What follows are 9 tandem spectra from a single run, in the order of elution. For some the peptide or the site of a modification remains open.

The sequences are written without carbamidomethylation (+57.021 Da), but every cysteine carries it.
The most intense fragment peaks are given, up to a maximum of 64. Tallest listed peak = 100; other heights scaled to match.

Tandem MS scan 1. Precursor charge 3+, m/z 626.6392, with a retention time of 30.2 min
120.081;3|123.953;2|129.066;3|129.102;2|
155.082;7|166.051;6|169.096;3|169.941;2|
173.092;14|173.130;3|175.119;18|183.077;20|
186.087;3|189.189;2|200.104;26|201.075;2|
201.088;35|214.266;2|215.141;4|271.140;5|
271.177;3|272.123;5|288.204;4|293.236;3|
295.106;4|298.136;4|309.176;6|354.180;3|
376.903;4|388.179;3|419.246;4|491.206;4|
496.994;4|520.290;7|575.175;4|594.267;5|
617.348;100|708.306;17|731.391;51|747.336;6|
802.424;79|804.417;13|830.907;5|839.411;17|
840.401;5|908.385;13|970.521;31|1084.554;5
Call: AQ(+0.98)AEQQHNPAANPTMIR
Reliability: 40%
Other candidates: AQAEQQHNPAANPTMIR with an M+1 precursor 25%; AQAEQQ(+0.98)HNPAANPTMIR 15%; AQAEQ(+0.98)QHNPAANPTMIR 15%
Peak assignments, taking the likeliest candidate: 169.096: PA internal | 173.092: a2 | 175.119: y1 | 183.077: b2-H2O | 186.087: AN internal | 201.088: b2 | 271.177: y2-NH3 | 272.123: b3 | 288.204: y2 | 309.176: y5(2+) | 354.180: NPAA internal | 419.246: y3 | 520.290: y4 | 617.348: y5 | 731.391: y6 | 802.424: y7 | 830.907: y15-NH3(2+) | 839.411: y15(2+) | 908.385: b8 | 970.521: y9 | 1084.554: y10

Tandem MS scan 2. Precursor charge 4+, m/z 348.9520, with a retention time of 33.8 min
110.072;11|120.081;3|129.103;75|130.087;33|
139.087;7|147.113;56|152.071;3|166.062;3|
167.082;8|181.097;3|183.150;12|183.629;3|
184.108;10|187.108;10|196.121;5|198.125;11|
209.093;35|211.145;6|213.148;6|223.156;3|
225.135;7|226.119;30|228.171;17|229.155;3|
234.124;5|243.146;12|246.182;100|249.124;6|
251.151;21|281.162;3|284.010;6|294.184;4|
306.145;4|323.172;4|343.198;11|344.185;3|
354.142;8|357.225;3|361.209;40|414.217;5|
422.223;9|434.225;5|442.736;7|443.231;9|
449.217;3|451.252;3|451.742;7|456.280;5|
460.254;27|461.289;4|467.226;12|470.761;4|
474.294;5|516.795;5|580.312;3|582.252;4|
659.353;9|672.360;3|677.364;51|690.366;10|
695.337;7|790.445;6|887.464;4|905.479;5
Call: NKPILHTDLDVK
Reliability: 99%
Peak assignments: 110.072: immonium H | 129.103: y1-H2O | 130.087: y1-NH3 | 147.113: y1 | 183.150: PI-CO internal | 211.145: PI internal | 223.156: LH-CO internal | 225.135: b2-H2O | 226.119: b2-NH3 | 228.171: y2-H2O | 229.155: y2-NH3 | 243.146: b2 | 246.182: y2 | 251.151: LH internal | 323.172: b3-NH3 | 343.198: y3-H2O | 344.185: y3-NH3 | 354.142: HTD internal | 361.209: y3 | 414.217: y7(2+) | 451.252: b8-H2O(2+) | 451.742: b8-NH3(2+) | 456.280: y4-H2O | 460.254: b8(2+) | 461.289: PILH internal | 467.226: LHTD internal | 470.761: y8(2+) | 474.294: y4 | 516.795: b9(2+) | 672.360: y6-H2O | 677.364: PILHTD internal | 690.366: y6

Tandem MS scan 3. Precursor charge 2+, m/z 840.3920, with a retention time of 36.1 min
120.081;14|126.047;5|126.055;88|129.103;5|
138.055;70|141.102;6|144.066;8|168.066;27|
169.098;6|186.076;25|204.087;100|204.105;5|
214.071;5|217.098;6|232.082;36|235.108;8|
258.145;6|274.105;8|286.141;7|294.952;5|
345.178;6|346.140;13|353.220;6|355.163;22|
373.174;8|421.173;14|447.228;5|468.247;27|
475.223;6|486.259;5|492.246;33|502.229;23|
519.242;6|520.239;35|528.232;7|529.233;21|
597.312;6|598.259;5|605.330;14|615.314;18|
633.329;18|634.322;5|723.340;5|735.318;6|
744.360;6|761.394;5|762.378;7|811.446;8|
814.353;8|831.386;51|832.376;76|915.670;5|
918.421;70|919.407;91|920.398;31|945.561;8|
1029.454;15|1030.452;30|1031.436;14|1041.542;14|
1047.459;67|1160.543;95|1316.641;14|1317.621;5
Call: FSEGVLQSPSQ(+0.98)DQEK
Reliability: 90%
Peak assignments: 120.081: immonium F | 129.103: y1-H2O | 217.098: b2-H2O | 235.108: b2 | 258.145: y2-H2O | 274.105: SEG internal | 286.141: EGV internal | 346.140: b3-H2O | 373.174: SEGV internal | 421.173: b4 | 492.246: a5 | 502.229: b5-H2O | 519.242: y4 | 520.239: b5 | 605.330: a6 | 615.314: b6-H2O | 633.329: b6 | 723.340: y13(2+) | 735.318: y6 | 744.360: b7-NH3 | 761.394: b7 | 814.353: y7-H2O | 831.386: prec-H2O(2+) | 832.376: y7 | 919.407: y8 | 1029.454: y9-H2O | 1030.452: y9-NH3 | 1047.459: y9 | 1160.543: y10 | 1316.641: y12

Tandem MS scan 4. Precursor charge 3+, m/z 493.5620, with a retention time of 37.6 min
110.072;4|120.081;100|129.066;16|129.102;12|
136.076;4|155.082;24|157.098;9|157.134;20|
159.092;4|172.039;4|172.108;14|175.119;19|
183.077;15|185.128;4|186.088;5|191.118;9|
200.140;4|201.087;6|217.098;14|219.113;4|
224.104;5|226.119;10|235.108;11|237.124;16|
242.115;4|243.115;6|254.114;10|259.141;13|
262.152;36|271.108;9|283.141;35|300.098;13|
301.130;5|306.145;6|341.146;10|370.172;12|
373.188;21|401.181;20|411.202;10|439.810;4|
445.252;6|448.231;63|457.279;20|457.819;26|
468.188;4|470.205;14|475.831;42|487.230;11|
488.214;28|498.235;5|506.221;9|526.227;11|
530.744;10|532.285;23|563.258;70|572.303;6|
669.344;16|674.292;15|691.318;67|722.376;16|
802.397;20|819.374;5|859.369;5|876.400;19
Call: EAAFSPGQQDWSR
Reliability: 99%
Peak assignments: 120.081: immonium F | 155.082: PG internal | 159.092: immonium W | 175.119: y1 | 183.077: b2-H2O | 186.088: GQ internal | 191.118: AF-CO internal | 201.087: b2 | 217.098: FS-H2O internal | 219.113: AF internal | 224.104: SPG-H2O internal | 235.108: FS internal | 242.115: SPG internal | 254.114: b3-H2O | 262.152: y2 | 283.141: PGQ internal | 306.145: AFS internal | 370.172: SPGQ internal | 401.181: b4-H2O | 411.202: PGQQ internal | 448.231: y3 | 487.230: y8(2+) | 488.214: b5-H2O | 506.221: b5 | 526.227: PGQQD internal | 530.744: y9(2+) | 563.258: y4 | 674.292: y5-NH3 | 691.318: y5 | 819.374: y6 | 859.369: y7-NH3 | 876.400: y7

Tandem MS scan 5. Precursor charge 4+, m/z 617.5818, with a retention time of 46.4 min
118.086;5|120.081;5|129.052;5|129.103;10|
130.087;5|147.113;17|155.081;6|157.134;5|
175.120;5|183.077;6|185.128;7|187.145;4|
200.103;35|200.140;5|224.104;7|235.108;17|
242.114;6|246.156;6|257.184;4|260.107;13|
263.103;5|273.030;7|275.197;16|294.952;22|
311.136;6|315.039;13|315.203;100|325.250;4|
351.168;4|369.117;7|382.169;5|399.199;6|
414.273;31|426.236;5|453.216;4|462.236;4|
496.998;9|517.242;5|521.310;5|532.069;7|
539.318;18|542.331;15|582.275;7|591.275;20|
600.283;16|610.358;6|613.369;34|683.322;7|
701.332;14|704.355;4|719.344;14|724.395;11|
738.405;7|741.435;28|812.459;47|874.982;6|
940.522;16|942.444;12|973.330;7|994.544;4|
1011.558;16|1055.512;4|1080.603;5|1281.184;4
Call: MQGSITTPGSIALAQAQAQAQVPAK
Reliability: 99%
Peak assignments: 129.103: y1-H2O | 130.087: y1-NH3 | 147.113: y1 | 155.081: PG internal | 157.134: IA-CO internal | 185.128: IA internal | 200.103: AQ internal | 200.140: y2-H2O | 224.104: PGS-H2O internal | 242.114: PGS internal | 260.107: b2 | 315.203: y3 | 399.199: AQAQ internal | 414.273: y4 | 426.236: PGSIA internal | 517.242: b5 | 539.318: PGSIAL internal | 542.331: y5 | 600.283: b6-H2O | 613.369: y6 | 701.332: b7-H2O | 719.344: b7 | 724.395: y7-NH3 | 812.459: y8 | 874.982: y18(2+) | 940.522: y9 | 942.444: b10-H2O | 1011.558: y10 | 1055.512: b11-H2O

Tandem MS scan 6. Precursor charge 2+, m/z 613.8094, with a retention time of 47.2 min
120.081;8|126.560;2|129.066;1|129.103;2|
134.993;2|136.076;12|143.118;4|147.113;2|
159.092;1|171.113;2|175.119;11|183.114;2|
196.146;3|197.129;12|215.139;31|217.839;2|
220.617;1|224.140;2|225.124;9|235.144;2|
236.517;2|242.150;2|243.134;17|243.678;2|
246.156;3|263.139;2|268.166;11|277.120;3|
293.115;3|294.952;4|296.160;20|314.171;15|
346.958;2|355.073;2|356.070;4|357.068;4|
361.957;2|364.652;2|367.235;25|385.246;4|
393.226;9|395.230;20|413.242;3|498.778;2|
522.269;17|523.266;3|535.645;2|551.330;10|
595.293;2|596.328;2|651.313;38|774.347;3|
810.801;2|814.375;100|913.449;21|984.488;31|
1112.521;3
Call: Q(+0.98)LAVYEEFAR
Reliability: 99%
Peak assignments: 120.081: immonium F | 136.076: immonium Y | 143.118: AV-CO internal | 171.113: AV internal | 175.119: y1 | 215.139: a2 | 225.124: b2-H2O | 235.144: VY-CO internal | 243.134: b2 | 246.156: y2 | 263.139: VY internal | 277.120: EF internal | 293.115: YE internal | 296.160: b3-H2O | 314.171: b3 | 385.246: a4 | 393.226: y3 | 395.230: b4-H2O | 413.242: b4 | 522.269: y4 | 651.313: y5 | 814.375: y6 | 913.449: y7 | 984.488: y8

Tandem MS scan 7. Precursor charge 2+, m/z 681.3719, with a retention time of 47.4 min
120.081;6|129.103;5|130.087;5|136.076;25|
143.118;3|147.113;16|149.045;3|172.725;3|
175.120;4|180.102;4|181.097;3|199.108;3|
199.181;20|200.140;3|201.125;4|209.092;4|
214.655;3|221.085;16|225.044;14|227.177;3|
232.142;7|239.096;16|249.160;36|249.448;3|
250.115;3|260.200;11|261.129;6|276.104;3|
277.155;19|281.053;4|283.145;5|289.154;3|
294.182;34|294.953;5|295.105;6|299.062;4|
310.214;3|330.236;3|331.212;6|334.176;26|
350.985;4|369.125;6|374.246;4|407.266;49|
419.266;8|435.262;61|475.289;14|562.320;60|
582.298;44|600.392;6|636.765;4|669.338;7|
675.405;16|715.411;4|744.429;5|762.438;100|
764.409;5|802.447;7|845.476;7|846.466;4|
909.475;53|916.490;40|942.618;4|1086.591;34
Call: EPLLM(+15.99)SISTNLK
Reliability: 99%
Peak assignments: 129.103: y1-H2O | 130.087: y1-NH3 | 147.113: y1 | 199.108: a2 | 199.181: LL-CO internal | 201.125: SI internal | 209.092: b2-H2O | 227.177: LL internal | 260.200: y2 | 261.129: LM(+15.99) internal | 435.262: b4-H2O | 475.289: y4 | 562.320: y5 | 582.298: b5-H2O | 675.405: y6 | 744.429: y7-H2O | 762.438: y7 | 845.476: y8-CH4SO | 909.475: y8

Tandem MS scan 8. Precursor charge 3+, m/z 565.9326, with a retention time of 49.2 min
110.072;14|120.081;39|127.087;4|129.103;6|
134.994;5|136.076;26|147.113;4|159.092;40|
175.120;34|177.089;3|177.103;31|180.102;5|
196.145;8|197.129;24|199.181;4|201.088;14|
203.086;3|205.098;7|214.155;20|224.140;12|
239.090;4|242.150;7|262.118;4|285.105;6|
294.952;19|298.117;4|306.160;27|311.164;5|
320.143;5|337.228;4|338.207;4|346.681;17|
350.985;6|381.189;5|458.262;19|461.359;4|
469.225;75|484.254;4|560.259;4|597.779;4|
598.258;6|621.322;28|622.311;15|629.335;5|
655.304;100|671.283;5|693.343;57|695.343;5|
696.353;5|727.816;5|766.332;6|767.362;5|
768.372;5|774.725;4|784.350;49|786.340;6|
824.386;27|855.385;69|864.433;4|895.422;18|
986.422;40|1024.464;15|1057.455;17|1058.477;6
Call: QLIM(+15.99)HAMAEWYMR
Reliability: 99%
Peak assignments: 110.072: immonium H | 136.076: immonium Y | 159.092: immonium W | 175.120: y1 | 201.088: AE internal | 203.086: AM internal | 214.155: a2 | 224.140: b2-H2O | 242.150: b2 | 285.105: M(+15.99)H internal | 306.160: y2 | 311.164: b5-H2O(2+) | 337.228: b3-H2O | 338.207: b3-NH3 | 346.681: b6-H2O(2+) | 469.225: y3 | 560.259: prec-NH3(3+) | 621.322: b5-H2O | 655.304: y4 | 671.283: y10(2+) | 693.343: b6-NH3 | 766.332: y5-H2O | 784.350: y5 | 824.386: b7-NH3 | 855.385: y6 | 895.422: b8-NH3 | 986.422: y7 | 1024.464: b9-NH3 | 1057.455: y8

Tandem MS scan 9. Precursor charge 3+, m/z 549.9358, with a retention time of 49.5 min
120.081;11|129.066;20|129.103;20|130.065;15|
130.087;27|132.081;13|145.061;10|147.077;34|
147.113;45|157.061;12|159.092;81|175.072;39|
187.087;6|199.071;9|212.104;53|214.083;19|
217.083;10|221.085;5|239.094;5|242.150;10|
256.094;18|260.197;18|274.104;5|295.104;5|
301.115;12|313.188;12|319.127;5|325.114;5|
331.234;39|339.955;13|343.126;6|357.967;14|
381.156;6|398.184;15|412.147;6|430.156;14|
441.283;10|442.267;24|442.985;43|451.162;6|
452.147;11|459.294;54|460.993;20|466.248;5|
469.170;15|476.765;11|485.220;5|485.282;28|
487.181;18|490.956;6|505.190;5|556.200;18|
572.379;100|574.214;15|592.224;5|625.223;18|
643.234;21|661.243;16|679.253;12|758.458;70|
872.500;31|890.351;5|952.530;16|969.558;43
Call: SSGSEGSSPNWLQALK
Reliability: 90%
Peak assignments: 129.103: y1-H2O | 130.087: y1-NH3 | 145.061: SG internal | 147.077: a2 | 147.113: y1 | 157.061: b2-H2O | 159.092: immonium W | 175.072: b2 | 199.071: SE-H2O internal | 212.104: PN internal | 214.083: b3-H2O | 217.083: SE internal | 242.150: LQ internal | 256.094: GSE-H2O internal | 260.197: y2 | 274.104: GSE internal | 301.115: b4-H2O | 313.188: LQA internal | 319.127: b4 | 331.234: y3 | 398.184: PNW internal | 430.156: b5-H2O | 441.283: y4-H2O | 442.267: y4-NH3 | 459.294: y4 | 476.765: y8-NH3(2+) | 485.220: SPNW internal | 485.282: y8(2+) | 487.181: b6-H2O | 505.190: b6 | 572.379: y5 | 574.214: b7-H2O | 592.224: b7 | 661.243: b8-H2O | 679.253: b8 | 758.458: y6 | 872.500: y7 | 890.351: b10 | 952.530: y8-NH3 | 969.558: y8

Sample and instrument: The sample was obtained from Homo sapiens. The protein sample was treated with trypsin for digestion. How were the ions fragmented? By HCD.